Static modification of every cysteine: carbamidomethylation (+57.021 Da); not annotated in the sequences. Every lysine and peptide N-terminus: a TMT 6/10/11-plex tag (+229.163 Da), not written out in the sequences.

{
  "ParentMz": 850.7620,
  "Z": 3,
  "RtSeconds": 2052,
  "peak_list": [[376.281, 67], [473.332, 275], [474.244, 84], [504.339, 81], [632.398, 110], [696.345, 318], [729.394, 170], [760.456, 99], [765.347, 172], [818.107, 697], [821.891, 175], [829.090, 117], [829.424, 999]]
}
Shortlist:
- EDSARVY(+79.97)ENVGLM(+15.99)QQQK as its M+1 isotope (fairly high, 85%)
- EDS(+79.97)ARVYENVGLM(+15.99)QQQK as its M+1 isotope (very low, 5%)
The doubt is over which residue is modified.
Chemical formula: C99[13C]8H176N27[15N]2O38PS
Protein: Tyrosine-protein phosphatase non-receptor type 11 (PTPN11, Q06124)
Location: 574-590
Organism: Homo sapiens
Marked peaks for the first candidate:
376.281,y1
474.244,b2
504.339,y2
632.398,y3
760.456,y4
765.347,b11++
821.891,b12++
829.090,prec-CH4SO+++
829.424,prec-CH4SO+++ 13C

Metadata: Sample: Homo sapiens. The sample: material: KRAS G12C lung cancer cell lines; genotype: KRAS G12C; extract: phosphotyrosine peptide enrichment (anti-pY-1000 and IMAC). Proteins were digested with trypsin. The peptides were measured on Q Exactive.